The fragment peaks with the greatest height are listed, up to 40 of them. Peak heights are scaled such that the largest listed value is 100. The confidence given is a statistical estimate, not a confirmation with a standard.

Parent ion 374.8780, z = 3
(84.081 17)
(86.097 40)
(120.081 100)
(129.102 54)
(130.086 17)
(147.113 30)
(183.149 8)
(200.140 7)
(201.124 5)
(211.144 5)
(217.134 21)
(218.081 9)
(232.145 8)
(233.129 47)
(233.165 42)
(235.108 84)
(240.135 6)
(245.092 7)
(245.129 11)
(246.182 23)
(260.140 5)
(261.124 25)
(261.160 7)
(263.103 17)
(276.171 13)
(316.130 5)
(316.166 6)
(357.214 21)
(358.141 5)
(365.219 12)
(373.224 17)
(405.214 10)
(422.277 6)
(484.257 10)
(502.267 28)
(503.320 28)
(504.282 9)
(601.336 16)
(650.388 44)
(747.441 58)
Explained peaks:
y1 +K	147.11
y2 +V	246.18
y4 +KE	503.32
y5 +F	650.39
y6 +P	747.44
b2 +N[+0.9840]F	263.10
y1-H2O	129.10
y1-NH3	130.09
y3-H2O	357.21
y6-H2O²⁺	365.22
b2-H2O	245.09
a2	235.11
internal LP-CO	183.15
internal LP	211.14
internal PF-CO	217.13
internal FL-CO	233.17
internal PF	245.13
internal FL	261.16
internal FK	276.17
internal PFK	373.22
internal FKE	405.21
internal PFKE	502.27
internal FKEV	504.28
internal PFKEV	601.34
imm. K-NH3	84.08
imm. L/I	86.10
imm. F	120.08
Candidates, best first:
1. N[+0.9840]FLPFKEVK, probability 0.99
Modifications: deamidation on N1
Chemical formula: C55H83N11O14
Calculated monoisotopic mass: 1121.6121 Da
Error: +0.1 ppm
Backbone bonds with an ion: 6 of 8
Observed mass: 1121.612 Da
Stretches of unproven order: N1-F2, K6-E7

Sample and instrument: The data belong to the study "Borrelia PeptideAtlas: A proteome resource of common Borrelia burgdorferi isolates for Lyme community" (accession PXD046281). The biological material was derived from Borreliella burgdorferi.